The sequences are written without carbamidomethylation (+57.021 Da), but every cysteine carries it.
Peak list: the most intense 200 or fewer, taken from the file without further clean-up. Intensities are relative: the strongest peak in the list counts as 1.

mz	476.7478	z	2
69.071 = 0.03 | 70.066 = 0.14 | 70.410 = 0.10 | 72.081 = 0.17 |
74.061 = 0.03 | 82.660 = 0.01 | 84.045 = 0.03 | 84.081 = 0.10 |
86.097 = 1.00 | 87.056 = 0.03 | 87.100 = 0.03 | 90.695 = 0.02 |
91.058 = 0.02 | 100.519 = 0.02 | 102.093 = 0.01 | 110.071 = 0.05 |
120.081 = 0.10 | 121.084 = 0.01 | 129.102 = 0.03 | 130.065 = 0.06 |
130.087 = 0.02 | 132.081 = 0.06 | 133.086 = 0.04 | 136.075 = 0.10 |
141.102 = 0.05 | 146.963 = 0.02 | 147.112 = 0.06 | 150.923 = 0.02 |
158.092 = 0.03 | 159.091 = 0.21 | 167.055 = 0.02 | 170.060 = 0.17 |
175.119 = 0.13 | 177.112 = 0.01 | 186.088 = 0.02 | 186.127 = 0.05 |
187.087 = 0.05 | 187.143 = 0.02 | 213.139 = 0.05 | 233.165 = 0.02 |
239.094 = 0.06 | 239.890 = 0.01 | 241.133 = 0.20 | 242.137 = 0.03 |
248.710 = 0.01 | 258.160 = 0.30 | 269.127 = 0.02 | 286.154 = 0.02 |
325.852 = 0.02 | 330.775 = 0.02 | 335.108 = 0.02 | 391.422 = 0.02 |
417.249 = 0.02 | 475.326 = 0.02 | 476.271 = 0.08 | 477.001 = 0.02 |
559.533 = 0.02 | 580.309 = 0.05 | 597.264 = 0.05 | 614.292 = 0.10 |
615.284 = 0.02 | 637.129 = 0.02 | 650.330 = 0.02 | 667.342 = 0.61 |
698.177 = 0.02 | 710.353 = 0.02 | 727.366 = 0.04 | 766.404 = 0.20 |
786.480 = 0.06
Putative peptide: WVSYLER
How sure: high
Alternative assignments: nothing close
Precursor mass error: -0.4 ppm
Bonds covered: 5 of 6
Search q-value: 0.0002
Precursor neutral mass: 951.481 Da
Peak annotations:
imm. L/I	86.097
y5	667.342
a2	258.160
imm. W	159.091
y6	766.404
imm. V	72.081
y1	175.119
imm. Y	136.075
y4	580.309
y1-NH3	158.092
imm. E-H2O	84.045
imm. L/I 13C	87.100
y3	417.249
b2	286.154

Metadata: In terms of species, the sample is from Flavobacterium johnsoniae. Sample conditions: strain: CJ1827 (streptomycin-resistant derivative of ATCC 17061); material: cell lysate; medium: Casitone Yeast Extract (CYE); extract: anti-GFP co-immunoprecipitation after DSSO cross-linking. The protein sample was treated with trypsin for digestion. Instrument for these spectra: Q Exactive Plus. Fragment m/z values are singly charged equivalents where a charge could be assigned, and as recorded otherwise.